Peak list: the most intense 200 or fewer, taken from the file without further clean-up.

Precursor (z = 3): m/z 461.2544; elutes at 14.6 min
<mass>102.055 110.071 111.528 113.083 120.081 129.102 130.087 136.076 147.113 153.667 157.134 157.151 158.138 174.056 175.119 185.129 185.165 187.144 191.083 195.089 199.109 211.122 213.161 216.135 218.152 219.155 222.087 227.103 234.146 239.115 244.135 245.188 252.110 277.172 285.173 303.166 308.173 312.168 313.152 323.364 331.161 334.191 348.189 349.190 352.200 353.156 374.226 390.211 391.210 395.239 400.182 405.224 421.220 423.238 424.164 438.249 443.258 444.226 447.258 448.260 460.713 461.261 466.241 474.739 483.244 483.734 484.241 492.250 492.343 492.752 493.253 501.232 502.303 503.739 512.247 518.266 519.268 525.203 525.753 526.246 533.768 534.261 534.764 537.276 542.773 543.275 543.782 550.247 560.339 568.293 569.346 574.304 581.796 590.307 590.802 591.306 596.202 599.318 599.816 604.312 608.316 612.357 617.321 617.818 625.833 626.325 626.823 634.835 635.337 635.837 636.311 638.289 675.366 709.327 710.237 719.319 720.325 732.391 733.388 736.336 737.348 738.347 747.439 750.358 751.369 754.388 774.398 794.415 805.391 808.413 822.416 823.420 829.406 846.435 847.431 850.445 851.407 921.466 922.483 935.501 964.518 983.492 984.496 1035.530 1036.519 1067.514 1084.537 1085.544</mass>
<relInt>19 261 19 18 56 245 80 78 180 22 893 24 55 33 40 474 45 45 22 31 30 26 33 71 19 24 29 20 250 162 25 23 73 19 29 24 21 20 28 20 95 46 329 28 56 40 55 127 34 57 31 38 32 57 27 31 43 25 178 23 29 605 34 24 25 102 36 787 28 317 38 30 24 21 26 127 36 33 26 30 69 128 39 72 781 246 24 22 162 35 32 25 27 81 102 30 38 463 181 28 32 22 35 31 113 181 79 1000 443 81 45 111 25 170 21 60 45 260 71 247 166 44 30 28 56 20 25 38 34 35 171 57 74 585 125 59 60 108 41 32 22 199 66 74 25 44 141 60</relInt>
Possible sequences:
- IAITHNGDIVNSK | 99%
Theoretical neutral mass: 1380.7361 Da; Mass error: +3.8 ppm; Intensity explained: 73%; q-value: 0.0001; From protein: Amidophosphoribosyltransferase (purF, Q6LY47); Order not fixed by the main ion series: none
Fragment ions:
mz,ion
110.071,imm. H
129.102,y1-H2O
130.087,y1-NH3
147.113,y1
157.134,a2
158.138,a2 M+1
185.129,b2
185.165,internal-IV-CO
211.122,internal-TH-CO
213.161,internal-IV
216.135,y2-H2O
234.146,y2
239.115,internal-TH
252.110,internal-HN
331.161,y3-NH3
334.191,internal-ITH-H2O
348.189,y3
349.190,y3 M+1
352.200,internal-ITH
353.156,internal-THN
400.182,internal-NGDI
423.238,internal-AITH
447.258,y4
448.260,y4 M+1
466.241,internal-ITHN
483.244,y9-H2O++
483.734,y9-NH3++
492.250,y9++
492.752,y9++ M+1
493.253,y9++ M+2
533.768,y10-H2O++
534.261,y10-NH3++
534.764,y10-NH3++ M+1
542.773,y10++
543.275,y10++ M+1
560.339,y5
590.307,y11-H2O++
590.802,y11-NH3++
591.306,y11-NH3++ M+1
599.318,y11++
599.816,y11++ M+1
625.833,y12-H2O++
626.325,y12-NH3++
626.823,y12-NH3++ M+1
634.835,y12++
635.337,y12++ M+1
635.837,y12++ M+2
675.366,y6
732.391,y7
733.388,y7 M+1
794.415,a8
805.391,b8-NH3
822.416,b8
823.420,b8 M+1
829.406,y8-NH3
846.435,y8
847.431,y8 M+1
935.501,b9
983.492,y9
984.496,y9 M+1
1067.514,y10-NH3
1084.537,y10
1085.544,y10 M+1

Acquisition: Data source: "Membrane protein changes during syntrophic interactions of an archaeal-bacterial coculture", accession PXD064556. Species listed for the study: Nitratidesulfovibrio vulgaris str. Hildenborough and Methanococcus maripaludis S2. Conditions of this sample: treatment: monoculture; material: whole cells; medium: CCMA medium, anaerobic, 37 °C; time: stationary phase. The proteins underwent trypsin digestion. The spectra come from Orbitrap Exploris 480, and fragmentation was by HCD.